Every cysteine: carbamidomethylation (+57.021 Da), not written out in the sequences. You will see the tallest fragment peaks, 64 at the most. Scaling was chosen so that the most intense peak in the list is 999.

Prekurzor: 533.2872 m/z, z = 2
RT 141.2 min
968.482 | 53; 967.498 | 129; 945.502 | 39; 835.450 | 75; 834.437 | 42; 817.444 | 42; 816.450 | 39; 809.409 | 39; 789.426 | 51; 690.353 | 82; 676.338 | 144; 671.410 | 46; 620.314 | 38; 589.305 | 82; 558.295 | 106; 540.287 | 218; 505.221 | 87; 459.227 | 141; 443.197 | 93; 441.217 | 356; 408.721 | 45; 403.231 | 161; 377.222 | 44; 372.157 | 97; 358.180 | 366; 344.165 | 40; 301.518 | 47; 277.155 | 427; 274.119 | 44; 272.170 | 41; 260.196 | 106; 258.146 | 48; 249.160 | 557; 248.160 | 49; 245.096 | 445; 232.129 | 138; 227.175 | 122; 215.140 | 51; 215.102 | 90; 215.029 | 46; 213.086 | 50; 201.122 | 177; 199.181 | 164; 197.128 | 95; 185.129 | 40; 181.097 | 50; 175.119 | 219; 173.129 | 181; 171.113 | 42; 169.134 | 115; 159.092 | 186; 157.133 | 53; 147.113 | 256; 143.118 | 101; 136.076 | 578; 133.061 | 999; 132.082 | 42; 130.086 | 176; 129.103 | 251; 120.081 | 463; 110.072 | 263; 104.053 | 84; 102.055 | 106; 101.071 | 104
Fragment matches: 104.053 Imm-M; 133.061 y1; 136.076 Imm-Y; 215.102 y2-NH3; 232.129 y2; 249.160 a2; 277.155 b2; 344.165 internal VPM[Oxidation]; 358.180 internal PM[Oxidation]L; 459.227 internal PM[Oxidation]LT; 558.295 internal PM[Oxidation]LTV; 620.314 b5; 690.353 y6; 789.426 y7; 834.437 b7
Best match: YIVPM[Oxidation]LTVN - 0.98
Elemental formula: C49H80N10O14S
Calculated mass: 1064.5576 Da
Mass error: +2.1 ppm
Share of listed intensity explained: 39%
Bond coverage: 5 of 8
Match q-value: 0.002
Protein match: Aldo-keto reductase family 1 member A1 (AKR1A1, Q5ZK84)
Taxon: Gallus gallus
Measured neutral mass: 1064.560 Da
Termini: one end was not made by the enzyme
Order taken from the database: Y1-I2, P4-M5, L6-T7

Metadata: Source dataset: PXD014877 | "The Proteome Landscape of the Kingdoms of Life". Sample details: organism: Gallus gallus; fraction: high-pH fraction 7. Proteolytic enzyme: trypsin. For these measurements the instrument was Q Exactive and fragmentation was done by HCD.